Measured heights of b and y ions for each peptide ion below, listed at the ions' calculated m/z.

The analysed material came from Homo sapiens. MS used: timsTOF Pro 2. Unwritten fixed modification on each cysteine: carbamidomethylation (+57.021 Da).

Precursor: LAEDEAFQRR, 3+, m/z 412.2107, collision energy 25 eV
303.677:208 "y4++"
339.196:283 "y5++"
403.717:225 "y6++"
461.230:649 "y7++"
525.752:749 "y8++"
561.270:999 "y9++"
677.384:358 "y5"

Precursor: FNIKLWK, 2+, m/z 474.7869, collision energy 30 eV
262.119:764 "b2"
333.192:999 "y2"
375.203:661 "b3"
446.276:749 "y3"
574.371:925 "y4"
616.382:646 "b5"
687.455:162 "y5"
801.498:147 "y6"

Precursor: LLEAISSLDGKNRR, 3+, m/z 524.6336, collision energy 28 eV
315.693:489 "y5++"
356.218:244 "b3"
608.841:287 "y11++"
630.379:999 "y5"
673.363:638 "y12++"
729.905:606 "y13++"
745.406:213 "y6"
945.522:584 "y8"

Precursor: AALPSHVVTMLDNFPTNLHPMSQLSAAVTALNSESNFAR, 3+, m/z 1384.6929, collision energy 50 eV
577.309:874 "b6"
676.378:549 "b7"
723.342:999 "y6"
1037.501:699 "y9"
1116.047:849 "y21++"
1209.586:849 "y11"
1235.645:275 "b12"
1379.691:300 "y13"
1387.194:275 "b26++"
1422.712:575 "b27++"
1459.217:275 "y27++"

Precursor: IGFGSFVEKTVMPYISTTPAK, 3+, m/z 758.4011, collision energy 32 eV
318.181:192 "b3"
489.269:616 "y9++"
533.782:999 "b10++"
554.789:616 "y10++"
583.316:643 "b11++"
708.372:876 "b7"
783.416:383 "y14++"
977.530:150 "y9"
978.511:739 "y18++"
1028.527:150 "b19++"
1066.557:575 "b10"
1080.556:684 "y20++"
1296.666:287 "b12"

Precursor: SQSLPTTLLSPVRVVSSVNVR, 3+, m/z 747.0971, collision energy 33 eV
216.098:45 "b2"
303.130:172 "b3"
416.214:34 "b4"
606.365:124 "y11++"
649.881:227 "y12++"
661.363:69 "y6"
706.423:134 "y13++"
760.431:38 "y7"
762.965:158 "y14++"
813.489:192 "y15++"
864.012:72 "y16++"
912.539:999 "y17++"
941.530:58 "b9"
969.081:141 "y18++"
1012.597:360 "y19++"

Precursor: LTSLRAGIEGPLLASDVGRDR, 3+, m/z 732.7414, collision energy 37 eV
301.672:690 "y5++"
302.171:601 "b3"
402.702:451 "y7++"
494.762:389 "y9++"
548.311:787 "b11++"
571.356:106 "b5"
602.337:628 "y5"
604.854:265 "b12++"
628.341:999 "y12++"
692.863:177 "y13++"
699.415:504 "b7"
717.364:106 "y6"
777.915:203 "y15++"
804.396:203 "y7"
812.499:380 "b8"
813.434:221 "y16++"
875.433:195 "y8"
941.541:407 "b9"
988.517:195 "y9"
998.563:203 "b10"
1011.553:460 "b20++"
1095.616:97 "b11"
1208.700:221 "b12"
1321.784:256 "b13"
1594.880:97 "b16"

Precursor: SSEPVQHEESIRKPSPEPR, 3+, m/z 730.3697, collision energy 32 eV
272.172:389 "y2"
498.267:252 "y4"
648.357:936 "y11++"
682.352:126 "y6"
712.878:105 "y12++"
765.353:242 "b7"
781.408:368 "y13++"
846.421:105 "b15++"
894.947:536 "b16++"
894.971:463 "y15++"
943.498:231 "y16++"
959.469:999 "b17++"
1008.019:116 "y17++"